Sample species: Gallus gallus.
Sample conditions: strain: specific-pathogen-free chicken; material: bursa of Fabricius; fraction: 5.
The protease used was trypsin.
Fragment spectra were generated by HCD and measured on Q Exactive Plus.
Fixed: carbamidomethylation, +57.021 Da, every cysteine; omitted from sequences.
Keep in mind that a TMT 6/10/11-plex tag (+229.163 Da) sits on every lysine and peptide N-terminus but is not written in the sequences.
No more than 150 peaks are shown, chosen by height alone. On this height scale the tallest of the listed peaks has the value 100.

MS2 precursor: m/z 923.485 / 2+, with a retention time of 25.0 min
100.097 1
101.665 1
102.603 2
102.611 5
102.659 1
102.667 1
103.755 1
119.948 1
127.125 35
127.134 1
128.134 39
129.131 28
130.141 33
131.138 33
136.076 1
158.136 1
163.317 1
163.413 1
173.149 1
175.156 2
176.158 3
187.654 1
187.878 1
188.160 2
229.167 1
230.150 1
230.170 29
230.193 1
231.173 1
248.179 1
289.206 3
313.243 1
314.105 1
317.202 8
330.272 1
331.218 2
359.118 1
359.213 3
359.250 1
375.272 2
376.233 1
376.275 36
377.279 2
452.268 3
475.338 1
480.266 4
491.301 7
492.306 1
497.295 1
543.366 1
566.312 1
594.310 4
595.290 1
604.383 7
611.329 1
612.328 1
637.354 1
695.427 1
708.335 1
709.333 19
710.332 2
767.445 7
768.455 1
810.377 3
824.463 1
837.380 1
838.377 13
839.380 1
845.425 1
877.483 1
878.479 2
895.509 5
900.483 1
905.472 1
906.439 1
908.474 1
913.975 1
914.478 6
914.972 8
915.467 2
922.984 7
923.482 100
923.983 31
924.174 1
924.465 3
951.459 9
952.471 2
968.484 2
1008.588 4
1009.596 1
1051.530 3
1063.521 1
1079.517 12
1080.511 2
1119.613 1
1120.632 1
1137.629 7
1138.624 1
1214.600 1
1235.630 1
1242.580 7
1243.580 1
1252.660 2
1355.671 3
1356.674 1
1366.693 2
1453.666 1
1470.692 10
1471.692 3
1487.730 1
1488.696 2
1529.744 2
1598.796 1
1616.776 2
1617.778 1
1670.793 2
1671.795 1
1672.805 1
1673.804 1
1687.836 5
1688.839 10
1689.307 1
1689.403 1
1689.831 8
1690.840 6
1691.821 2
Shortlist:
#1 SYNDELQYLDK (firm)
Modified residues: only the fixed ones
Calculated mass: 1844.9562 Da
Explained intensity: 82%
Backbone bonds with an ion: 10 of 10
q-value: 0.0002
Protein's organism: Gallus gallus
Measured neutral mass: 1844.955 Da
Annotation:
923.48,parent++
128.13,reporter
376.28,y1
127.13,reporter
131.14,reporter
130.14,reporter
923.98,parent++ isotope
230.17,tag ion
129.13,reporter
709.33,b4
838.38,b5
1079.52,b7
1470.69,b10
951.46,b6
317.20,b1
914.97,parent-NH3++
491.30,y2
767.45,y4
604.38,y3
1242.58,b8
1137.63,y7
914.48,parent-H2O++
895.51,y5
594.31,b3
1008.59,y6
480.27,b2
1355.67,b9
1471.69,b10 isotope
452.27,a2
810.38,a5
289.21,a1
1051.53,a7
878.48,y5-NH3
915.47,parent-NH3++ isotope
710.33,b4 isotope
1366.69,y9
377.28,y1 isotope
1252.66,y8
136.08,Imm-Y
1243.58,b8 isotope
1138.62,y7 isotope
768.46,y4 isotope
1119.61,y7-H2O
127.13,reporter
1009.60,y6 isotope
1453.67,b10-NH3
566.31,a3
1356.67,b9 isotope
839.38,b5 isotope
231.17,tag ion isotope
359.25,y1-NH3
1235.63,y8-NH3
359.12,int NDE
492.31,y2 isotope